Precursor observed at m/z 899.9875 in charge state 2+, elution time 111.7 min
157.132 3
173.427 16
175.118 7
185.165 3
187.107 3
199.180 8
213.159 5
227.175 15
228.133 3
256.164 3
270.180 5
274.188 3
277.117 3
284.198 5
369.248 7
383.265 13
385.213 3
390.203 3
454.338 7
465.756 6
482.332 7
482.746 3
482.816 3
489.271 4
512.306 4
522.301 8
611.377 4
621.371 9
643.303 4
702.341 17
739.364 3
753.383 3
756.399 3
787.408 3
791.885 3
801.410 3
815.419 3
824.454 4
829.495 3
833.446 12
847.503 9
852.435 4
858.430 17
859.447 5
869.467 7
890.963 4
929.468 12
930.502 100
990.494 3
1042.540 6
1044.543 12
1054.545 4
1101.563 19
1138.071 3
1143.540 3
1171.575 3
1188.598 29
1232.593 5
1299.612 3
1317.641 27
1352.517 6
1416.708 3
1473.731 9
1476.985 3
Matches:
1. LLVGVESGNPPDVTFVR - 0.99
PTMs: none
Molecular formula: C81H131N21O25
Theoretical neutral mass: 1797.9625 Da
Mass error: -1.1 ppm
Cleavages seen: 13 of 16
Order not shown by the fragments: P11-D12, T14-F15
Annotation: y1 175.118, int. LV-CO 185.165, a2 199.180, int. LV 213.159, b2 227.175, int. VGV 256.164, int. LVG 270.180, y2 274.188, int. LVGV 369.248, b4 383.265, a5 454.338, y8^2 465.756, b5 482.332, y4 522.301, b6 611.377, y5 621.371, y7 833.446, b9 869.467, y8 930.502, y9 1044.543, y10 1101.563, y11-NH3 1171.575, y11 1188.598, y12 1317.641, y13 1416.708, y14 1473.731

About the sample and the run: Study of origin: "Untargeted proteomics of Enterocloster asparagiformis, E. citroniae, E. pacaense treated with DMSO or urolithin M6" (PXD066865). Conditions of this sample: material: cell lysate; treatment: vehicle (DMSO); time: 4 h. Protein digestion was performed with trypsin. The experiment used Orbitrap Fusion as its mass spectrometer.